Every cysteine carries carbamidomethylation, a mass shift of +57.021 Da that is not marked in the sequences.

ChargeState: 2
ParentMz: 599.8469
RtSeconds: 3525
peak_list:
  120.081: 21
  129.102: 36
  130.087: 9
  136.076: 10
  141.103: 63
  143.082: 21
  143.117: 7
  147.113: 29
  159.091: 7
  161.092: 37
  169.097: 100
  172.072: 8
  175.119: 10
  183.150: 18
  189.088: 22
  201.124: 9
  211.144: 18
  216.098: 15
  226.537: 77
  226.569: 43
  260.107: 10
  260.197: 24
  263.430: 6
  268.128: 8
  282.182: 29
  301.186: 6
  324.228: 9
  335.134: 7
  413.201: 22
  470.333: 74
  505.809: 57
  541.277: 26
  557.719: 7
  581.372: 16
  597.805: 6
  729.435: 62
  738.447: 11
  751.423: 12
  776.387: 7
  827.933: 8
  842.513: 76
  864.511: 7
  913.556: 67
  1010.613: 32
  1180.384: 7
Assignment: STPALMQPIIK, near certain, 99%
Modifications: none
Chemical formula: C54H95N13O15S
Monoisotopic mass: 1197.6791 Da
Mass error: +0.1 ppm
Source protein: Amidohydrolase-related domain-containing protein (FOMPIDRAFT_1062698, S8DWF2)
Residues: 275-285
Observed mass: 1197.679 Da
Stretches of unproven order: S1-T2, M6-Q7, P8-I9
Fragment ions:
internal-PA	169.097
y7	842.513
y4	470.333
y8	913.556
internal-PA-CO	141.103
y6	729.435
y9++	505.809
a2	161.092
y1-H2O	129.102
y9	1010.613
y1	147.113
internal-PAL	282.182
y2	260.197
b2	189.088
internal-PI	211.144
internal-PI-CO	183.150
y5-NH3	581.372
internal-MQ	260.107
internal-PII	324.228
y1-NH3	130.087
b3-H2O	268.128

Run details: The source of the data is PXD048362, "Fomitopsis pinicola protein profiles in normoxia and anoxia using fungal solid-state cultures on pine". Taxon: Fomitopsis pinicola. Digestion protease: trypsin. Spectrometer: Orbitrap Exploris 480.